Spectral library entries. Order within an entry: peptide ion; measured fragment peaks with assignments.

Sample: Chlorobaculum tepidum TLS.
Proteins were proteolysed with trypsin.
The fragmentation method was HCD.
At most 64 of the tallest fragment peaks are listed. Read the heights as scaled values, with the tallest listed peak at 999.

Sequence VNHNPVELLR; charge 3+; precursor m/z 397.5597
197.128;56 [internal-PV]
199.180;50 [internal-LL-CO]
207.087;32
215.139;110 [internal-EL-CO]
224.114;46 [internal-NH-CO]
224.619;19
225.124;18 [internal-EL-H2O]
227.175;22 [internal-LL]
234.099;26
235.082;53
243.134;106 [internal-EL]
250.616;19
252.109;293 [internal-NH]
259.129;57
260.138;19
262.093;41
267.643;70
268.165;19
271.176;207 [y2-NH3]
273.127;165 [b5-NH3²⁺]
281.640;62 [b5²⁺]
283.176;19
288.203;100 [y2]
294.666;20
308.664;65
317.177;68
332.099;29
333.167;50 [b3-H2O]
334.150;26 [b3-NH3]
338.207;23
349.125;41
351.177;178 [b3]
366.152;92 [internal-NHN]
376.136;21
377.120;27
384.262;37 [y3-NH3]
394.147;88
401.287;268 [y3]
405.223;32
420.199;55
420.233;18
430.183;27
437.225;69 [a4]
447.210;39 [b4-H2O]
448.194;188 [b4-NH3]
463.203;26 [internal-NHNP]
465.220;569 [b4]
491.200;74
500.222;19
512.319;156 [y4-H2O]
513.310;19
517.252;28
519.268;34
530.330;999 [y4]
530.448;18
534.279;38 [a5]
545.246;56 [b5-NH3]
562.274;87 [b5]
629.398;62 [y5]
670.935;20
726.450;94 [y6]
840.493;49 [y7]
932.663;20
1000.633;23
Certainty: secure, 99%

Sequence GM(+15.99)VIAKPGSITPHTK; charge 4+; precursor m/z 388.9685
183.113;171
185.092;58
185.156;69
185.165;999
187.144;447
188.037;175
195.088;66
197.128;121
200.139;162
201.123;168
205.064;261 [b2]
207.112;123
212.139;129
213.160;259
215.139;460
219.114;79
222.656;117
224.103;206
233.165;380
235.107;261
235.119;367
239.114;106
240.134;140 [b3-CH4SO]
241.639;61 [y4²⁺]
242.114;87
245.096;65
248.161;117 [y2]
258.145;70
260.197;285
261.159;110
271.176;76
276.134;130 [a3]
288.202;105
290.162;61
306.145;581
310.187;196
325.188;168
327.201;59
331.234;164
337.187;57
345.224;601
354.215;71
357.720;67
367.209;146 [y3-H2O]
371.172;65
371.241;70
372.225;237
385.220;156 [y3]
405.213;89
460.253;58 [y9-H2O²⁺]
464.262;122 [y4-H2O]
469.259;156 [y9²⁺]
482.273;338 [y4]
494.297;101
533.309;62 [y10²⁺]
534.340;223
565.335;698
583.322;92 [y5]
584.824;59 [b12²⁺]
606.332;75
617.377;202
664.401;243
840.457;141 [y8]
937.510;265 [y9]
Certainty: secure, 99%

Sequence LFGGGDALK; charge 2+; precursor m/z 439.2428
183.112;39
185.128;35 [internal-AL]
185.165;144
188.101;26
200.331;30
205.097;33 [internal-FG]
212.102;35
213.160;66
226.081;33
230.077;49 [internal-GGD]
233.152;45
233.164;782 [a2]
239.113;145
244.092;36 [internal-GDA]
260.196;220 [y2]
261.159;93 [b2]
268.157;29
269.087;35
287.098;138 [internal-GGGD]
301.114;42 [internal-GGDA]
312.130;44
313.115;50
330.140;84
331.234;157 [y3]
340.125;76
355.161;49
358.136;332
366.140;51
368.157;139
382.172;68
416.155;48
416.261;45
425.213;67
426.199;103
433.692;32
443.224;158
444.866;33
453.206;37
459.200;37
471.219;94
505.205;50
516.292;55
517.294;60
560.304;106 [y6]
584.193;34
617.268;38
617.325;999 [y7]
638.304;41
663.359;70
664.360;187
751.744;32
764.393;408 [y8]
777.444;60
Certainty: secure, 99%

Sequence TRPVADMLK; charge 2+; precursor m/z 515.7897
186.124;100
187.144;591
197.128;125
199.180;84
201.123;57
204.134;508
215.139;248
226.119;106
228.134;163
229.117;96
230.113;118
241.129;166 [b2-NH3]
244.129;107
258.156;83 [b2]
260.197;148 [y2]
271.177;99
273.119;263
286.141;64 [internal-VAD]
288.204;92
303.203;224
304.163;65
315.166;167
318.129;74
330.214;60
333.177;200
360.757;63
386.203;80
387.775;69
416.289;60
426.956;65
432.246;260
449.260;62
499.288;213
512.124;55
530.282;71
541.261;94
545.330;104
552.798;125
592.296;63
610.314;100
640.342;999 [b6]
658.338;73
666.855;90
718.390;76
733.410;236
771.382;495 [b7]
843.458;79
856.473;208 [a8]
861.468;596
873.110;73
884.468;242 [b8]
903.478;87
976.499;198
1001.953;80
Certainty: probable, 95%